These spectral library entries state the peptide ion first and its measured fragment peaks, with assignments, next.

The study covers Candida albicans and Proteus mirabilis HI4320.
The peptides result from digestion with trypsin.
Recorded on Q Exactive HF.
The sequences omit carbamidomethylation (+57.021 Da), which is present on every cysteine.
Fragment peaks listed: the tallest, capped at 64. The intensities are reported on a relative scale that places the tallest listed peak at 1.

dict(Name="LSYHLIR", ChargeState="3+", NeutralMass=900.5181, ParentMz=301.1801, mz=np.array([130.066,136.076,159.092,170.059,175.119,188.507,195.656,202.682,218.679,223.108,252.016,288.204,304.738,401.287,538.343,614.414]), i=np.array([0.37,0.55,0.65,0.32,0.81,0.35,0.27,0.28,0.35,1.00,0.29,0.46,0.32,0.87,0.47,0.36]), ion=["","Imm-Y","","","y(1)","","","","","","","y(2)","","y(3)","y(4)",""])
Certainty: 98%

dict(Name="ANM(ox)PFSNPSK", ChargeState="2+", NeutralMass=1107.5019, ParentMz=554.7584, mz=np.array([120.081,124.446,129.103,130.086,136.063,136.076,141.067,147.113,152.057,157.098,158.093,169.061,171.113,175.120,185.092,186.088,192.798,195.088,204.134,216.135,217.134,218.214,234.144,235.084,260.196,262.086,267.116,269.126,295.111,331.197,333.123,341.193,352.160,428.200,446.201,456.221,526.310,537.283,542.323,679.346,776.393]), i=np.array([0.42,0.13,1.00,0.59,0.25,0.60,0.17,0.77,0.26,0.16,0.21,0.19,0.14,0.62,0.19,0.65,0.13,0.23,0.20,0.19,0.22,0.25,0.17,0.13,0.37,0.20,0.28,0.27,0.15,0.66,0.19,0.41,0.26,0.17,0.18,0.21,0.16,0.17,0.14,0.20,0.67]), ion=["Imm-F","","y(1)-H2O","y(1)-NH3","","","","y(1)","","","a(2)","b(2)-NH3","","","","b(2)","","","","y(2)-H2O","","","y(2)","","","","","b(3)-CH4SO","","y(3)","b(3)","","","","int. PFSN","","","","","y(6)","y(7)"])
Certainty: 99%

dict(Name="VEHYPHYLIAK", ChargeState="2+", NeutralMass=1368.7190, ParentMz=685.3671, mz=np.array([120.082,127.087,129.103,130.087,136.062,136.075,147.113,152.057,153.041,153.102,156.076,166.061,171.113,171.149,175.119,183.111,187.108,197.130,199.143,200.140,201.123,207.125,215.102,218.151,218.789,225.098,232.082,235.119,249.098,261.155,267.109,273.134,295.103,301.130,312.050,314.169,329.121,331.233,348.165,366.177,380.168,382.180,388.162,398.181,414.215,442.209,444.318,458.172,463.711,501.246,511.267,529.241,607.382,624.349,695.387,763.353,807.412,841.486,868.400,869.392,878.370,981.479,1004.550,1005.569]), i=np.array([0.14,0.09,0.60,0.35,0.43,0.66,0.50,0.89,0.13,0.09,0.12,0.11,0.08,0.11,0.31,0.08,0.31,0.08,0.09,0.09,0.19,0.10,0.29,0.44,0.09,0.34,0.11,0.62,0.13,0.09,0.29,0.51,0.11,0.48,0.12,0.09,0.11,0.20,0.22,1.00,0.08,0.17,0.27,0.31,0.09,0.24,0.16,0.11,0.13,0.13,0.44,0.14,0.16,0.22,0.11,0.23,0.10,0.36,0.19,0.14,0.11,0.09,0.09,0.10]), ion=["","","y(1)-H2O","y(1)-NH3","","Imm-Y","y(1)","","","","","","","","","","","","","y(2)-H2O","a(2)","","","y(2)","","","","","","","","","","","","","","y(3)","b(3)-H2O","b(3)","","b(6) 2+","","int. HYP","int. HYL","","y(4)","","b(7) 2+","a(4)","int. PHYL","b(4)","y(5)","int. PHYLI","int. PHYLIA","b(6)","","y(7)","","","","","y(8)",""])
Certainty: 99%

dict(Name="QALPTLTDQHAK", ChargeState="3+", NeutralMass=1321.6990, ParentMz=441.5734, mz=np.array([120.081,127.086,129.066,129.102,130.087,136.076,138.055,141.066,142.123,143.118,147.113,154.098,155.082,157.134,158.093,169.134,171.113,172.109,175.119,181.096,182.092,183.077,183.149,185.129,186.088,187.144,197.128,199.108,200.104,204.134,209.104,215.140,216.282,218.151,221.104,228.134,233.132,248.114,249.098,268.166,294.181,295.177,301.189,313.188,355.209,363.140,381.153,409.218,454.205,465.262,466.246,475.267,482.203,483.268,484.258,493.278,553.236,598.300,610.339,696.355,699.342,725.377,812.427,913.478]), i=np.array([0.54,0.15,0.15,0.59,0.31,0.38,0.16,0.12,0.12,0.21,0.50,0.31,0.38,0.46,0.22,0.19,0.86,0.25,0.57,0.44,0.75,0.13,0.17,0.15,0.19,0.38,0.18,0.48,0.26,0.14,0.38,0.27,0.22,0.32,0.18,0.12,0.20,0.16,0.27,0.14,0.24,1.00,0.19,0.54,0.40,0.12,0.25,0.18,0.31,0.14,0.29,0.39,0.13,0.24,0.13,0.28,0.19,0.27,0.14,0.12,0.56,0.14,0.25,0.23]), ion=["","","","y(1)-H2O","y(1)-NH3","","","","","","y(1)","","","","","","","a(2)","","","b(2)-H2O","b(2)-NH3","","","","","","","b(2)","","","","","y(2)","","","","","","","","b(3)-H2O","","b(3)","y(3)","","int. DQH","","","","y(4)-NH3","","int. TDQH","y(4)","","b(5)-H2O","","y(5)","","","y(6)","","y(7)","y(8)"])
Certainty: 99%